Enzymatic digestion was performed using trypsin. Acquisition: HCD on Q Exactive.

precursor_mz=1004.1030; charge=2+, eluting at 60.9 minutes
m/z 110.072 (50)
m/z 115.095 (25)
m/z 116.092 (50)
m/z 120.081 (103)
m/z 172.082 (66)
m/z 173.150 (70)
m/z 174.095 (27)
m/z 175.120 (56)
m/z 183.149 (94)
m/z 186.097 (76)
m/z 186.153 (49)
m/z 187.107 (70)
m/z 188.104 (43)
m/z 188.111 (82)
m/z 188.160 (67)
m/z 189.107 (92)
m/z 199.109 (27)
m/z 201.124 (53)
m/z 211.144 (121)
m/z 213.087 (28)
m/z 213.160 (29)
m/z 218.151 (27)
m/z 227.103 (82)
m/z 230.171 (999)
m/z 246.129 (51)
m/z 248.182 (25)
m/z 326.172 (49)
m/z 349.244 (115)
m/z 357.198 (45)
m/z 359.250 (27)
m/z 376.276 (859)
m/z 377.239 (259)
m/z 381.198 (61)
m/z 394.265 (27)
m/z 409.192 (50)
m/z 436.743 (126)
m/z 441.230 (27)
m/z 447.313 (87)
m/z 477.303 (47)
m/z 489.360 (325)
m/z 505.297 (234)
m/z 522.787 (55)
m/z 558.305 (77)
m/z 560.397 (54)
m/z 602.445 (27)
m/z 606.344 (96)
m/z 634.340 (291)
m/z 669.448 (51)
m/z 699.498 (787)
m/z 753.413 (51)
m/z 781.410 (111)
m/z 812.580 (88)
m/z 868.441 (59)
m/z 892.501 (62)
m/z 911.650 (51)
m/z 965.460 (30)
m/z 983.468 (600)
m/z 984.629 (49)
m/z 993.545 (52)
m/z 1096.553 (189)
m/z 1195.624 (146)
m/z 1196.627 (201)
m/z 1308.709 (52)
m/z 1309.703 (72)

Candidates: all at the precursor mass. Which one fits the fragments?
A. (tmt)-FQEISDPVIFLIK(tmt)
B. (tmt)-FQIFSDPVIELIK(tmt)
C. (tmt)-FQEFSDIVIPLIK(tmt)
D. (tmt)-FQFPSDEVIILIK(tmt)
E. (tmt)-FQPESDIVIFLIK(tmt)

C = (tmt)-FQEFSDIVIPLIK(tmt). Totals of matched b and y ions: 6 for A, 5 for B, 15 for C, 5 for D and 5 for E.

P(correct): 0.99
Ion assignments:
ion	m/z
y1	376.276
y2	489.360
y3	602.445
y4	699.498
y5	812.580
y6	911.650
b1	377.239
b2	505.297
b3	634.340
b4	781.410
b5	868.441
b6	983.468
b7	1096.553
b8	1195.624
b9	1308.709
y1-17	359.250
b6-18	965.460
a1	349.244
a2	477.303
a3	606.344
a4	753.413
IP-28 internal	183.149
IP internal	211.144
IV internal	213.160
imm. F	120.081
tag ion	230.171
b8 M+1	1196.627
b9 M+1	1309.703